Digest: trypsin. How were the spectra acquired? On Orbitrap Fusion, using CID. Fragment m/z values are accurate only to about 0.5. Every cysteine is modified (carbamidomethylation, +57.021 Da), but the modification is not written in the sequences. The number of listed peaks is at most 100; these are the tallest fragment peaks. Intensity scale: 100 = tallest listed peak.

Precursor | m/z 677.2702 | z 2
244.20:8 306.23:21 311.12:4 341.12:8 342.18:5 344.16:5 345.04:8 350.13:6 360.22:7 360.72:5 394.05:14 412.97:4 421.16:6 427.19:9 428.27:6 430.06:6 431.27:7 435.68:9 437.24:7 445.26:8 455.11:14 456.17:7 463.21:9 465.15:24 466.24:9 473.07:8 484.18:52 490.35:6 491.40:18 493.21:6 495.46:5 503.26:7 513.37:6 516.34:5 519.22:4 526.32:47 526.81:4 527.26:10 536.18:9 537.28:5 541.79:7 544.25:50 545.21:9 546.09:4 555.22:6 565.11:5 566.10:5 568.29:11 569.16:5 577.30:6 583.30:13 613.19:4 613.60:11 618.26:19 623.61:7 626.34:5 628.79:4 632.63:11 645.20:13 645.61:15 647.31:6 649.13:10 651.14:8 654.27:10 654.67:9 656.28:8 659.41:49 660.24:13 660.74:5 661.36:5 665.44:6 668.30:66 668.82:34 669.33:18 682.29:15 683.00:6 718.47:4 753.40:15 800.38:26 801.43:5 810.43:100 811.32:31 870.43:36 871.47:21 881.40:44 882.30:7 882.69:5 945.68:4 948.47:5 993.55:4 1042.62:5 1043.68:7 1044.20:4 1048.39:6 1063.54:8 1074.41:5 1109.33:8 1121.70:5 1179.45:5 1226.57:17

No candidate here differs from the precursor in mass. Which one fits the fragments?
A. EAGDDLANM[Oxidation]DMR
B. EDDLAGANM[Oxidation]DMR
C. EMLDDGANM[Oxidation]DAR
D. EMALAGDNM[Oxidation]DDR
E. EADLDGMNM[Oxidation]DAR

B
Compare the matched b and y ions: 10 for A, 15 for B, 6 for C, 5 for D and 9 for E.

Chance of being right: 98%
Matched peaks: y2+ at 306.23; b3+ at 360.22; y3+ at 421.16; a4+ at 445.26; a5+ at 516.34; b5-H2O+ at 526.32; b5+ at 544.25; b5+ M+1 at 545.21; y4+ at 568.29; y4+ M+1 at 569.16; b6-H2O+ at 583.30; b7-H2O+ at 654.27; precursor-H2O++ at 668.30; y5+ at 682.29; y6+ at 753.40; y7+ at 810.43; y7+ M+1 at 811.32; y8+ at 881.40; y8+ M+1 at 882.30; b10+ at 1048.39; b11+ at 1179.45